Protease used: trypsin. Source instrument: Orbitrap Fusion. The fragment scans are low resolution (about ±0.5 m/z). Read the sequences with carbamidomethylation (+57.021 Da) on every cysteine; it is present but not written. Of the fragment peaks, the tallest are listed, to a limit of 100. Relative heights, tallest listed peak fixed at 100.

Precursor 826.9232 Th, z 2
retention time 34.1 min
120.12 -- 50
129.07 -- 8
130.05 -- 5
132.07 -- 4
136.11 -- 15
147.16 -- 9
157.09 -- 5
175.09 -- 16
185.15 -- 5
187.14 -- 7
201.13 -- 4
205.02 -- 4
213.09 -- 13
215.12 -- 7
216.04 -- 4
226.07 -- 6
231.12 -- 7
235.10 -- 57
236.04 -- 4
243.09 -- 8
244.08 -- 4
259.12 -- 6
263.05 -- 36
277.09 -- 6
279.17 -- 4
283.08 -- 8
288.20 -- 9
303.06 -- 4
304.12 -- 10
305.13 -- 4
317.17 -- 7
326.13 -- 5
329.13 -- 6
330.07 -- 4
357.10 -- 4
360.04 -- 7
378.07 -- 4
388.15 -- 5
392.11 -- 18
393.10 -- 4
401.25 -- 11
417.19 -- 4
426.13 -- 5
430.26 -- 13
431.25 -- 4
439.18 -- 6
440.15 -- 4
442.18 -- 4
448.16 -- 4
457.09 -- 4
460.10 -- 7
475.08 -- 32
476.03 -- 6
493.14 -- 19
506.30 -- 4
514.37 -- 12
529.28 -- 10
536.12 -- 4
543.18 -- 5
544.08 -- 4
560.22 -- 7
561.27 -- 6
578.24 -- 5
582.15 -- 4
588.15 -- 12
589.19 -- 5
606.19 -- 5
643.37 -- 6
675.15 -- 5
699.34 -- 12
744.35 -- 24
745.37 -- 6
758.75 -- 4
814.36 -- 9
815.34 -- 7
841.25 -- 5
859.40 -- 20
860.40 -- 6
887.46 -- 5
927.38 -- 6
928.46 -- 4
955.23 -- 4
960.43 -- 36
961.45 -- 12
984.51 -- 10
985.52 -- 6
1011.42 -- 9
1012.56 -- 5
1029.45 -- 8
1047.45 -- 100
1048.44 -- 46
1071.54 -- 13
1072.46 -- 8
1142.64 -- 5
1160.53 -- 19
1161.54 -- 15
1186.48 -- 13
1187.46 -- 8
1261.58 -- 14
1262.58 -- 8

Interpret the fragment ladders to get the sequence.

The precursor, m/z 826.9232 with charge state 2+, has neutral mass 1651.832 Da.

The y series goes from the C-terminus, and its starting value is water plus a proton (19.018):
y1 175.09: +156.07 = R
y2 288.20: +113.11 = L/I
y3 401.25: +113.05 = L/I
y4 514.37: +113.12 = L/I
y5 643.37: +129.00 = E
y6 744.35: +100.98 = T
y7 859.40: +115.05 = D
y8 960.43: +101.03 = T
y9 1047.45: +87.02 = S
y10 1160.53: +113.08 = L/I
y11 1261.58: +101.05 = T
From the end of the y ladder to the whole peptide (MH+): 391.26 = an unread stretch

From the N-terminus, the b series, with one proton (1.007) as its origin:
b2 263.05: +262.04 = possibly D + F, or D + M(+15.99), or M + M, or V + Y (order not shown)
b3 392.11: +129.06 = E
b4 493.14: +101.03 = T
b5 606.19: +113.05 = L/I

These singly charged ions give only part of the sequence: [gap 262.04]ETLSTDTELLLR. L is written for L/I.

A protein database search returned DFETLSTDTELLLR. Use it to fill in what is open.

DF weighs 262.095, for the gap of 262.04.
Its calculated mass is 1651.830 Da, and the precursor gives 1651.832.

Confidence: firm, 99%
Assigned peaks:
immonium F: 120.12
y1-H2O: 157.09
y1: 175.09
a2: 235.10
b2: 263.05
y2: 288.20
b3: 392.11
b3 isotope: 393.10
y3: 401.25
y7^2+: 430.26
b4-H2O: 475.08
b4-H2O isotope: 476.03
b4: 493.14
y4: 514.37
a5: 578.24
b5-H2O: 588.15
b5: 606.19
y5: 643.37
b6-H2O: 675.15
y6: 744.35
y6 isotope: 745.37
y7: 859.40
y7 isotope: 860.40
y8: 960.43
y8 isotope: 961.45
y9-H2O: 1029.45
y9: 1047.45
y9 isotope: 1048.44
y10-H2O: 1142.64
y10: 1160.53
y10 isotope: 1161.54
y11: 1261.58
y11 isotope: 1262.58